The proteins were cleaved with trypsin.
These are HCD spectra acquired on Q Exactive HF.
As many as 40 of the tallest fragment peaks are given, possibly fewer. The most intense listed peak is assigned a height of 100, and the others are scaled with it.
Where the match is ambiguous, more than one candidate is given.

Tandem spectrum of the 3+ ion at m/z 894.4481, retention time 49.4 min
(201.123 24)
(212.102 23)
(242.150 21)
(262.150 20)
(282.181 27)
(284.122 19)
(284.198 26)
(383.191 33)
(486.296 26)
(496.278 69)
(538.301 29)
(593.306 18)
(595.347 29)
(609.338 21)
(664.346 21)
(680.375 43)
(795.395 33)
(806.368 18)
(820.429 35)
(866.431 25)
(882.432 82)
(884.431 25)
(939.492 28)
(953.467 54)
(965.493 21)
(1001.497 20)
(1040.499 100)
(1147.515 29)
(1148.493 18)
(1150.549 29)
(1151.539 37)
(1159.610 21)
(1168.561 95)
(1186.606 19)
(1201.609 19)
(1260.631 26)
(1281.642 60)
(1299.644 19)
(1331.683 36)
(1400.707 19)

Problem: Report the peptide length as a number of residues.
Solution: It contains 26 residues.

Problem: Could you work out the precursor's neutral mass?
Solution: Neutral mass = 3 × (m/z − 1.00728) = 2680.322 Da.

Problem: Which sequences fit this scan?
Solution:
1. VDPAIVDSSVFGNVIQSASDAAYISR - secure, 99%

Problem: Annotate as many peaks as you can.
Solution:
m/z 201.123: IS internal
m/z 242.150: IQ internal
m/z 262.150: y2
m/z 282.181: PAI internal
m/z 284.122: DPA internal
m/z 284.198: AIV internal
m/z 383.191: b4
m/z 496.278: b5
m/z 538.301: y4
m/z 595.347: b6
m/z 609.338: y5
m/z 680.375: y6
m/z 795.395: y7
m/z 866.431: b9-18
m/z 882.432: y8
m/z 884.431: b9
m/z 953.467: y9
m/z 965.493: b10-18
m/z 1040.499: y10
m/z 1150.549: y11-18
m/z 1151.539: y11-17
m/z 1168.561: y11
m/z 1281.642: y12
m/z 1400.707: b14

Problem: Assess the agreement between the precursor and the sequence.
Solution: Since the calculated m/z is 894.4521, the error works out to -4.5 ppm.